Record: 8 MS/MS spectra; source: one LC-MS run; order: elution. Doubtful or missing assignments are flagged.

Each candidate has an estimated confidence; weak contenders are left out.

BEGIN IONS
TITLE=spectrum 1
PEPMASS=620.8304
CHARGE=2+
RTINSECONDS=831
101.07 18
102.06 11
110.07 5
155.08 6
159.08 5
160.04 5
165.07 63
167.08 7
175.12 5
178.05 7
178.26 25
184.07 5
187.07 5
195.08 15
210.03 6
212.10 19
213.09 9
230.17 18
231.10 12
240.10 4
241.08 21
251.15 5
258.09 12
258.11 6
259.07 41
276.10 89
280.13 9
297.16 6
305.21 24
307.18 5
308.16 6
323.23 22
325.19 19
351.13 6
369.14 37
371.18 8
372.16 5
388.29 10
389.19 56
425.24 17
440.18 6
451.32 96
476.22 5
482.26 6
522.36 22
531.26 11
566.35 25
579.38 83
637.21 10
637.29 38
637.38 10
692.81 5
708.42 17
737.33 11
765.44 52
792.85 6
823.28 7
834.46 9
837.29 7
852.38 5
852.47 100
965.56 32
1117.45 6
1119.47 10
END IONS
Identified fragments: 852.47 y6, 451.32 y1, 276.10 b2, 579.38 y3, 389.19 b3, 765.44 y5, 259.07 b2-NH3, 965.56 y7, 305.21 tag ion, 522.36 y2, 212.10 b2-CH4SO, 325.19 b3-CH4SO, 101.07 immonium Q, 708.42 y4, 258.09 b2-H2O, 102.06 immonium E, 834.46 y6-H2O, 371.18 b3-H2O, 258.11 internal EGA, 187.07 internal GE, 159.08 internal GE-CO, 372.16 b3-NH3, 476.22 b4, 240.10 internal EGA-H2O
Proposed sequence: M(+15.99)QLSGEGAK(+304.21)
P(correct): 99%
Alternatives: none close
Elemental formula: C45[13C]7H90N12[15N]2O18S
Calculated mass: 1239.6454 Da
Mass error: +0.7 ppm
Order not shown by the fragments: M1-Q2

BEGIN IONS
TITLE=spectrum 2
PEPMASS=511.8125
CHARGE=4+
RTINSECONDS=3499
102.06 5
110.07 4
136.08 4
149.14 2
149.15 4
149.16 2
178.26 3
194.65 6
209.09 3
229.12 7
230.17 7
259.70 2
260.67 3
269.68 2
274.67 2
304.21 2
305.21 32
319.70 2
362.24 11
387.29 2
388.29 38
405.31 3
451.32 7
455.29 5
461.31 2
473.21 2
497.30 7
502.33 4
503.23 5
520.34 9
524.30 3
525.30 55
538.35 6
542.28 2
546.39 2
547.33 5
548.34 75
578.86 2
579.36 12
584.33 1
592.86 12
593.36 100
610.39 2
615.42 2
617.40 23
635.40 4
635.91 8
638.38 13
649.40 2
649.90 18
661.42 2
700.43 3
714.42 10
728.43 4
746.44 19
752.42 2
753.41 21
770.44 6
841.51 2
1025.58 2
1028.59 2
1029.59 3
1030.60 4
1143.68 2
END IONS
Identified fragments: no ion series assigned
Proposed sequence: unassigned

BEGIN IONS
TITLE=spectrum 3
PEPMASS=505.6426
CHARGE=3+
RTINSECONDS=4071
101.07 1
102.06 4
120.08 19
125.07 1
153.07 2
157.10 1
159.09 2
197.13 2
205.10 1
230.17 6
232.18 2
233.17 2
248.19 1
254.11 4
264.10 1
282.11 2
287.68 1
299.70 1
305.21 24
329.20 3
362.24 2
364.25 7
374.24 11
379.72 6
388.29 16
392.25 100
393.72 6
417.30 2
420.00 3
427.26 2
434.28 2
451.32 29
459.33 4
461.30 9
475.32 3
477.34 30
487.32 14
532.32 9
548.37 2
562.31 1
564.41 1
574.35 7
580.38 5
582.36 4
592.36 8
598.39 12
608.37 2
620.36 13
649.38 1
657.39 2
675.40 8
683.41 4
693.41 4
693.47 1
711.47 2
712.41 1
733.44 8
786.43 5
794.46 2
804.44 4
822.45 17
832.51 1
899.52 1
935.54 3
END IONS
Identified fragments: no ion series assigned
Proposed sequence: no peptide assigned

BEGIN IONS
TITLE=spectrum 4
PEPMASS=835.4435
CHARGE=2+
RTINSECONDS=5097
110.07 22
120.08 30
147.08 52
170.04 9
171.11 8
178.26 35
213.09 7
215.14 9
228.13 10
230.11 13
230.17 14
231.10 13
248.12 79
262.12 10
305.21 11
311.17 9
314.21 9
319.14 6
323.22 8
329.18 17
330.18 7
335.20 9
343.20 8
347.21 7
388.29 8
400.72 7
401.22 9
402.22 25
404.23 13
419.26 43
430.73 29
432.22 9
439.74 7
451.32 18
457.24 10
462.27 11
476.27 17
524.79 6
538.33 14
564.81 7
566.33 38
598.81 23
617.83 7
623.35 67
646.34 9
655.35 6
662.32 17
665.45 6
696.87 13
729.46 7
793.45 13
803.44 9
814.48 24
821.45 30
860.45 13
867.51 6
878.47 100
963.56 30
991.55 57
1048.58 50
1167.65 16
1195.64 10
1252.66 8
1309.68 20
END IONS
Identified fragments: 878.47 b6, 248.12 y2, 623.35 b3, 991.55 b7, 147.08 y1, 1048.58 b8, 419.26 b1, 566.33 b2, 120.08 immonium F, 963.56 a7, 821.45 b5, 1309.68 b11, 329.18 internal TGIG, 1167.65 a9, 538.33 a2, 860.45 b6-H2O, 230.11 y2-H2O, 231.10 y2-NH3, 793.45 a5, 305.21 tag ion, 1195.64 b9, 457.24 y5-H2O, 262.12 internal GFG, 228.13 internal GIG, 803.44 b5-H2O, 215.14 internal LT, 343.20 y3-H2O, 1252.66 b10, 171.11 internal GI, 319.14 internal GFGG
Proposed sequence: (+304.21)-NFGPTGIGFGGLTQ
P(correct): 90%
Alternatives: none close
Elemental formula: C70[13C]7H117N17[15N]2O22
Calculated mass: 1668.8796 Da
Mass error: -4.3 ppm
Order not shown by the fragments: P4-T5

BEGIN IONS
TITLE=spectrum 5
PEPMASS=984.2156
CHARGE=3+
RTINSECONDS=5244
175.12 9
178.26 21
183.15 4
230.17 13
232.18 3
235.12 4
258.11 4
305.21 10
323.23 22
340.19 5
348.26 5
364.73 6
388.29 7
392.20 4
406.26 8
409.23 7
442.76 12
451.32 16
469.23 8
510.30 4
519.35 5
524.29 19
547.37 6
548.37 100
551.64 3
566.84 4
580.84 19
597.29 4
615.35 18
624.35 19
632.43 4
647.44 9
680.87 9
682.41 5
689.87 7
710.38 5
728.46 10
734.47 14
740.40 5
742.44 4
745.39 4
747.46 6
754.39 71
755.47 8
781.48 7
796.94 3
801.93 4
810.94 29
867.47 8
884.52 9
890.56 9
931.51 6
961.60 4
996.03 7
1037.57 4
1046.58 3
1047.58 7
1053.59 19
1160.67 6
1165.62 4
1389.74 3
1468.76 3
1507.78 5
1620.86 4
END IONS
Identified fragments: 305.21 tag ion, 175.12 y1, 406.26 b1, 409.23 y3, 747.46 b4, 519.35 b2, 710.38 y6, 392.20 y3-NH3, 632.43 b3, 597.29 y5, 1165.62 y10
Proposed sequence: (+304.21)-TIIDK(+304.21)SSEMGIENVILGMPHR via the M+2 peak
P(correct): 90%
Alternatives: none close
Elemental formula: C116[13C]14H220N30[15N]4O38S2
Calculated mass: 2947.6120 Da
Order not shown by the fragments: K5-I11, E12-I15, G17-M18, P19-H20

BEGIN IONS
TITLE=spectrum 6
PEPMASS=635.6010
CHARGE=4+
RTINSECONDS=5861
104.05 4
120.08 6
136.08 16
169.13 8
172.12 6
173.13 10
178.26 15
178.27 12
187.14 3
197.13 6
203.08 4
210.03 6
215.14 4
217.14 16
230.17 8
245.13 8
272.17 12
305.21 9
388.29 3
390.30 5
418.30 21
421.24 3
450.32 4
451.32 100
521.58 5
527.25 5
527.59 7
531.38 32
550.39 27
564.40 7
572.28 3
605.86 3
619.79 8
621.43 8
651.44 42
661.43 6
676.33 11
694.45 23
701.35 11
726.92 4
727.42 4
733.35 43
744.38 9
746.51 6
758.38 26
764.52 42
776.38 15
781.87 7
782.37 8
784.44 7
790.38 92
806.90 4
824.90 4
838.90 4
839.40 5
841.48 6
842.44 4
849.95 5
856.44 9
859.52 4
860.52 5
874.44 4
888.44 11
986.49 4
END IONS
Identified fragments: 451.32 y1, 764.52 y4, 651.44 y3, 531.38 b2, 550.39 y2, 694.45 b3, 418.30 b1, 136.08 immonium Y, 305.21 tag ion, 169.13 internal PV-CO, 784.44 y11++, 841.48 b4, 746.51 y4-H2O, 197.13 internal PV, 849.95 y12++, 390.30 a1, 104.05 immonium M, 727.42 y10++ 13C, 215.14 internal LT, 726.92 y10++, 187.14 internal LT-CO
Proposed sequence: (+304.21)-ILYM(+15.99)MDEINNPVLTVK(+304.21), carrying a sodium ion in place of a proton (+21.982 Da) at an undetermined site
P(correct): 90%
Alternatives: none close

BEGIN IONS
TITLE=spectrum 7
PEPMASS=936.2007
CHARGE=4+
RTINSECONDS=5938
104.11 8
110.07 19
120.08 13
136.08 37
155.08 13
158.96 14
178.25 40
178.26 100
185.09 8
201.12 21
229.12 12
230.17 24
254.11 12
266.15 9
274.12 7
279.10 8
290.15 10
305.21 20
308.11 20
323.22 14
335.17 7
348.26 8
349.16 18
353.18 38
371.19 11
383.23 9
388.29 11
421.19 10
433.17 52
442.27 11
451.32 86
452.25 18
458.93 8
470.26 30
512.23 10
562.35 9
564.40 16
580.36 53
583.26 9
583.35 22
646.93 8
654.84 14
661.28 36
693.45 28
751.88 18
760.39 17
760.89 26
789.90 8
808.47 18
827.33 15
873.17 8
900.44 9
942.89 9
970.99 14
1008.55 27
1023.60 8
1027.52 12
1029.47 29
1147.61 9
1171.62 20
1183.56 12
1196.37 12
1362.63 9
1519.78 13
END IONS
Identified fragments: 451.32 y1, 580.36 y2, 433.17 internal PGYD, 353.18 b4-H2O, 136.08 immonium Y, 661.28 internal PGYDLD, 470.26 b5, 1029.47 b10, 693.45 y3, 1008.55 y6, 760.89 y10++ 13C, 583.35 b6, 201.12 internal IS, 308.11 internal FC(+57.02), 305.21 tag ion, 1171.62 y7, 110.07 immonium H, 349.16 internal PNH, 452.25 b5-H2O, 751.88 y10-NH3++, 808.47 y4, 760.39 y10++, 654.84 y8++, 1519.78 y10, 155.08 internal PG, 120.08 immonium F, 229.12 internal DL, 254.11 b3-H2O, 1183.56 b12, 371.19 b4, 442.27 a5, 512.23 internal PNHY, 421.19 internal LFC(+57.02), 583.26 internal PNHYA, 383.23 internal PSVV, 900.44 b9, 562.35 y2-H2O, 185.09 b2, 279.10 internal YD, 274.12 internal C(+57.02)I
Proposed sequence: SPSVVISDDEPGYDLDLFC(+57.02)IPNHYAEDLEK(+304.21)
P(correct): 99%
Alternatives: none close
Elemental formula: C160[13C]7H250N36[15N]2O57S
Calculated mass: 3740.7728 Da
Mass error: +0.2 ppm
Order not shown by the fragments: S1-P2, S3-V4, S7-D9, P11-G12, Y13-I20, P21-N22, A25-E26

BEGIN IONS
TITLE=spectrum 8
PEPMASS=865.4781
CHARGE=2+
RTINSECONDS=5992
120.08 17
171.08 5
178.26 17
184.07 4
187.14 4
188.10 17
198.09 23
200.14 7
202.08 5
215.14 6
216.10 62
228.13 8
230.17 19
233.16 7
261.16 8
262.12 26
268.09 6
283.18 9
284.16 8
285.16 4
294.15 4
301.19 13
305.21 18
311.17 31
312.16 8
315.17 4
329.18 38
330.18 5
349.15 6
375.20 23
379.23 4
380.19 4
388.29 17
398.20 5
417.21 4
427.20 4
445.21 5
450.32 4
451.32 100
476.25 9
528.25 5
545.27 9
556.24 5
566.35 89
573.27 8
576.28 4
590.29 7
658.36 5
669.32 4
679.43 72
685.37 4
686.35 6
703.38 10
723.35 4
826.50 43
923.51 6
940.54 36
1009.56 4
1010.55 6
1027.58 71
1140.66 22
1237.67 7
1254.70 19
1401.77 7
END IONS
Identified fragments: 451.32 y1, 566.35 y2, 679.43 y3, 1027.58 y6, 216.10 b2, 826.50 y4, 329.18 b3, 940.54 y5, 311.17 b3-H2O, 262.12 internal FN, 375.20 internal LFN, 198.09 b2-H2O, 1140.66 y7, 1254.70 y8, 305.21 tag ion, 188.10 a2, 120.08 immonium F, 301.19 a3, 703.38 b6, 476.25 b4, 573.27 b5-NH3, 261.16 internal LF, 312.16 b3-NH3, 228.13 internal NL, 200.14 internal NL-CO, 233.16 internal LF-CO, 1237.67 y8-NH3, 590.29 b5, 1401.77 y9, 349.15 internal SNF, 923.51 y5-NH3, 215.14 internal TL, 686.35 b6-NH3, 1010.55 y6-NH3, 202.08 internal SN, 187.14 internal TL-CO, 1009.56 y6-H2O, 315.17 internal NLS, 685.37 b6-H2O, 184.07 internal SN-H2O
Proposed sequence: NTLFNLSNFLDK(+304.21)
P(correct): 99%
Alternatives: none close
Elemental formula: C73[13C]7H125N17[15N]2O23
Calculated mass: 1728.9371 Da
Mass error: +2.6 ppm
Order not shown by the fragments: N1-T2

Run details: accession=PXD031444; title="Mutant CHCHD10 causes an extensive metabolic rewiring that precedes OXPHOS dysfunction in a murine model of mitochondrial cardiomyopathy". The sample was sourced from Mus musculus. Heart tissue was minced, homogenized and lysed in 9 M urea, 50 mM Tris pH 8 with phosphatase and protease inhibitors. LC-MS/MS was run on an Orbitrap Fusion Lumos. Recorded for this sample: material: heart. Proteins were digested with trypsin. Fragmentation: HCD; instrument: Orbitrap Fusion Lumos.